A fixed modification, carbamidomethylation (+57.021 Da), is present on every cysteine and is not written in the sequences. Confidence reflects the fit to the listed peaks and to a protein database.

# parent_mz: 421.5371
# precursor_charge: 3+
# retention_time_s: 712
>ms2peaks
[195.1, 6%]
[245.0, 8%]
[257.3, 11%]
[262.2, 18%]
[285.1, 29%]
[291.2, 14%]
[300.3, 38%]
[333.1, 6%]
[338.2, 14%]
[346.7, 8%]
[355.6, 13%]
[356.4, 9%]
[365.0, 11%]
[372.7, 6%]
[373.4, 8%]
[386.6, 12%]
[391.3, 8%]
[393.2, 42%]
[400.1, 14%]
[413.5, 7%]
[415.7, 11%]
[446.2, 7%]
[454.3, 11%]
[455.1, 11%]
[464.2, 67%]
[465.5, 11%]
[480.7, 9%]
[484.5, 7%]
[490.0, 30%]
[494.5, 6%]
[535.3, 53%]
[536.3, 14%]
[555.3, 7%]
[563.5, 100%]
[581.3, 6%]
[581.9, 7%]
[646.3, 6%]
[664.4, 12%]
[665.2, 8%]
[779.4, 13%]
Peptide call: HFAKDEAAMSR
Certainty: 99%
Next best: none in contention
Formula: C53H83N17O17S; Monoisotopic mass: 1261.5874 Da; Backbone bonds with an ion: 9 of 10; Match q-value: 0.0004; Observed mass: 1261.589 Da
Interpreted peaks:
563.5 → y10++
464.2 → y4
535.3 → y5
393.2 → y3
300.3 → b5++
490.0 → y9++
285.1 → b2
262.2 → y2
338.2 → b3-H2O
536.3 → y5 M+1
291.2 → b5-H2O++ or b8+++
400.1 → b7++
779.4 → y7
355.6 → b6-H2O++
664.4 → y6
365.0 → b6++
454.3 → y8++
415.7 → p-H2O+++
480.7 → y9-H2O++
391.3 → b7-H2O++
446.2 → y4-H2O
646.3 → y6-H2O
333.1 → y6++
581.3 → b5-H2O

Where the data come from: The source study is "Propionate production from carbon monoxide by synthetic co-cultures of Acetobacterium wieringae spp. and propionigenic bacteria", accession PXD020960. The study's record names Acetobacterium wieringae and Anaerotignum neopropionicum DSM 3847. Sample details: strain: Acetobacterium wieringae strain JM + Anaerotignum neopropionicum DSM 3847; material: cell pellet; treatment: carbon monoxide with 20 mM acetate; medium: basal medium with 1 mM formate, 0.1 g/L yeast extract, 20 mM acetate, CO/N2/CO2 (50:30:20) headspace; time: day 15; extract: SDS lysate, in-gel trypsin digest; fraction: gel slice 1. Digested with trypsin. Mass spectrometer: LTQ Orbitrap. Fragmentation method: CID. Low-resolution MS/MS; allow 0.5 m/z on fragment masses.